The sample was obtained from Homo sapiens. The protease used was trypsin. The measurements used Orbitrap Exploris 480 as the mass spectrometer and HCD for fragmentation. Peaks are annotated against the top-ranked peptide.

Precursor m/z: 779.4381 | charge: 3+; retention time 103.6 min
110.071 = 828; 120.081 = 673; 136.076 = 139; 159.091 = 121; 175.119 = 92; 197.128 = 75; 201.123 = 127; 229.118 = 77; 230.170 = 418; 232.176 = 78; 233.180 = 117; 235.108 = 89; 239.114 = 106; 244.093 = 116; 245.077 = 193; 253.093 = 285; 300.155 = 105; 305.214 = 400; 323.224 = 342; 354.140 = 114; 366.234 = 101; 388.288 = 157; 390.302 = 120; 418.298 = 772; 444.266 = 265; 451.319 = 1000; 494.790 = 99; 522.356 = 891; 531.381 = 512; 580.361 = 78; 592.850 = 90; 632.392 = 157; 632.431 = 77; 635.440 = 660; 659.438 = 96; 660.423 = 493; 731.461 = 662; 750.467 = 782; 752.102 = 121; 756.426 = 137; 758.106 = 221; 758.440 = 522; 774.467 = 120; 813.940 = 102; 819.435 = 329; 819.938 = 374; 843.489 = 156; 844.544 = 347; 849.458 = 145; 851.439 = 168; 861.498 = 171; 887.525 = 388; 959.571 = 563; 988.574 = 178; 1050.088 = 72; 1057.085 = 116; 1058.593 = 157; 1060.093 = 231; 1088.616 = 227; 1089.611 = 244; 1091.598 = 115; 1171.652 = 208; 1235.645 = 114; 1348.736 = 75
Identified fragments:
110.07	immonium H
201.12	int. LD-CO
229.12	int. LD
239.11	int. TH
245.08	int. DE
253.09	int. HD
300.16	int. ALD
305.21	tag ion
354.14	int. THD
390.30	a1
418.30	b1
444.27	y5 2+
451.32	y1
494.79	y6 2+
522.36	y2
531.38	b2
632.43	a3
635.44	y3
660.42	b3
731.46	b4
750.47	y4
758.11	precursor-CH4SO 3+
758.44	precursor-CH4SO 3+ M+1
844.54	b5
851.44	b12 2+
887.53	y5
959.57	b6
988.57	y6
1088.62	b7
1089.61	b7 M+1
1171.65	b8-CH4SO
1235.65	b8
1348.74	b9
Possible peptides: {"[TMTpro]-LLEALDEM[Oxidation]LTHDIAK[TMTpro]": 0.99}
Molecular formula: C91[13C]14H176N20[15N]4O32S
Precursor error: -1.3 ppm
Intensity explained: 69%
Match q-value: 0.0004
From protein: EH domain-containing protein 2 (EHD2, Q9NZN4)
Location: 378-392
Protein's organism: Homo sapiens
Neutral mass: 2335.292 Da
Order not fixed by the main ion series: none